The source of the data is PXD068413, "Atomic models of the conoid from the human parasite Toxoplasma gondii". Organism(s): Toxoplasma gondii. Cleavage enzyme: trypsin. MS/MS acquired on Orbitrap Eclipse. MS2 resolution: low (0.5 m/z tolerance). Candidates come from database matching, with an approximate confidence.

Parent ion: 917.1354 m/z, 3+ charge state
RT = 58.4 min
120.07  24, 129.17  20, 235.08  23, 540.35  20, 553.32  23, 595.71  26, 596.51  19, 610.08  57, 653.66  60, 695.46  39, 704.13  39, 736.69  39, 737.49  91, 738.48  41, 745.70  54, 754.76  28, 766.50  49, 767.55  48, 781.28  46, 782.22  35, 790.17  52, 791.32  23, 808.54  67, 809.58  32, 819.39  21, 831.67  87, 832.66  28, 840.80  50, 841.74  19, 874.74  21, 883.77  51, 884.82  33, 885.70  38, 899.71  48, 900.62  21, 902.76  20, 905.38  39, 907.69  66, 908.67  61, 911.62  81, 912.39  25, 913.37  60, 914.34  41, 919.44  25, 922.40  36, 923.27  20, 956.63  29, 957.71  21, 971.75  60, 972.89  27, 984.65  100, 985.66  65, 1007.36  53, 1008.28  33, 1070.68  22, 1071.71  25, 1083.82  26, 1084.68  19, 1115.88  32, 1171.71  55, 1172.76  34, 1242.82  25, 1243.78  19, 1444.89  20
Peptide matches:
1) VRVPAQDFAPHSTTATYVAPSTSFAK	very strong, 99%
Mass error: -1.0 ppm
Protein: Uncharacterized protein (TGME49_305930, A0A125YFD7)
Order taken from the database: V1-F8, P10-H11, P20-S21, T22-K26
Peak annotations:
- 120.07: imm(F)
- 553.32: y5
- 610.08: b11^2+
- 653.66: b12^2+
- 704.13: b13^2+
- 737.49: y7
- 738.48: y7 M+1
- 754.76: b14^2+
- 766.50: b7 or y15^2+
- 790.17: b15^2+
- 808.54: y8
- 809.58: y8 M+1
- 840.80: b16^2+
- 874.74: y17-H2O^2+
- 883.77: y17^2+
- 907.69: y9
- 911.62: prec-H2O^3+
- 919.44: y18^2+
- 922.40: b17^2+
- 956.63: a9
- 971.75: b18^2+
- 984.65: b9
- 985.66: b9 M+1
- 1007.36: b19^2+
- 1070.68: y10
- 1171.71: y11
- 1172.76: y11 M+1
- 1242.82: y12
- 1243.78: y12 M+1
- 1444.89: y14